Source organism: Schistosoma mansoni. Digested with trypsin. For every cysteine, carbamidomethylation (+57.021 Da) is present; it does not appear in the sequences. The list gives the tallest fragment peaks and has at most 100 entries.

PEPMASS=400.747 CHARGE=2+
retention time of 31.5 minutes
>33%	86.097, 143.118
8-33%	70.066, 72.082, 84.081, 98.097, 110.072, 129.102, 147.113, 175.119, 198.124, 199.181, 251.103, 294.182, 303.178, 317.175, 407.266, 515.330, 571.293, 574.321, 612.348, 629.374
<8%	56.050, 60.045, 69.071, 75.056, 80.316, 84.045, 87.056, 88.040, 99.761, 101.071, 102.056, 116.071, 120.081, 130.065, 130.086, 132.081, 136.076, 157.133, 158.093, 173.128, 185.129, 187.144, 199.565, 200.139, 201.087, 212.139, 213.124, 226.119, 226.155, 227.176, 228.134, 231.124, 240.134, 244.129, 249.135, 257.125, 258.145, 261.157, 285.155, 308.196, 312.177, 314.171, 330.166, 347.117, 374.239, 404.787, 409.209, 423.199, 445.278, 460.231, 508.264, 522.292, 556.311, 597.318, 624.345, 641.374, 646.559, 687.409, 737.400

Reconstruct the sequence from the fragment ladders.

For the precursor at m/z 400.747 in charge state 2+, the neutral mass is 799.479 Da.

Start at 19.018 (water plus a proton) and follow the y series from the C-terminus:
y1 147.113: +128.095 = K
y2 261.157: +114.044 = N
y3 374.239: +113.082 = L/I
y4 445.278: +71.039 = A
y5 574.321: +129.043 = E
y6 687.409: +113.088 = L/I
MH+ minus the last y ion: 113.08 = L/I

Peptide: LIEALNK | calculated mass: 799.480 Da. The steps do not tell L from I, so the letters chosen there are not shown by the ladders.

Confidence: firm, 98%
Labelled peaks:
ion	m/z
imm(E-H2O)	84.05
imm(K-NH3)	84.08
imm(L/I)	86.10
imm(N)	87.06
imm(E)	102.06
y1-H2O	129.10
y1-NH3	130.09
y1	147.11
a2	199.18
b2	227.18
y2-NH3	244.13
y2	261.16
IEA internal	314.17
y3	374.24
y4	445.28
y5-H2O	556.31
y5	574.32
y6	687.41